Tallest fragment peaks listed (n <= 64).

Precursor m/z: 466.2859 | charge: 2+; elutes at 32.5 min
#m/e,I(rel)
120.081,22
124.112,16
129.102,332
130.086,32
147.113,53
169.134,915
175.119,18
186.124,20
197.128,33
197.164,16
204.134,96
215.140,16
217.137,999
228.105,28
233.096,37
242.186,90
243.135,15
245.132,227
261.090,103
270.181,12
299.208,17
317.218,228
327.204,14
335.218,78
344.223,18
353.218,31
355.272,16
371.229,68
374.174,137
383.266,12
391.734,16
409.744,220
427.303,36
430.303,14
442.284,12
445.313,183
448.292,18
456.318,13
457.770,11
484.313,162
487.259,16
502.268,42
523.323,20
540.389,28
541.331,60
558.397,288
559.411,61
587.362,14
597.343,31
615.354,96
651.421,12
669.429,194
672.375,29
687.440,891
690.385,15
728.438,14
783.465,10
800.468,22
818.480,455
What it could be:
1. LMELKLGK, probability 99%
PTMs: none; Explained intensity: 79%; Bond coverage: 7 of 7; Neutral mass: 930.557 Da
Matched peaks:
  129.102 y1-H2O
  130.086 y1-NH3
  147.113 y1
  186.124 y2-H2O
  204.134 y2
  215.140 int(EL-CO)
  217.137 a2
  233.096 int(ME-CO)
  242.186 int(LK)
  243.135 int(EL)
  245.132 b2
  261.090 int(ME)
  299.208 y3-H2O
  317.218 y3
  335.218 y6-H2O++
  344.223 y6++
  353.218 int(ELK-H2O)
  355.272 int(LKL)
  371.229 int(ELK)
  374.174 b3
  409.744 y7++
  427.303 y4-H2O
  445.313 y4
  457.770 prec-NH3++
  484.313 int(ELKL)
  487.259 b4
  502.268 int(MELK)
  558.397 y5
  587.362 a5
  597.343 b5-H2O
  615.354 b5
  669.429 y6-H2O
  687.440 y6
  728.438 b6
  800.468 y7-H2O
  818.480 y7

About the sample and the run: Sample conditions: run type: standard. MS/MS fragmentation: HCD. Source: synthetic peptides.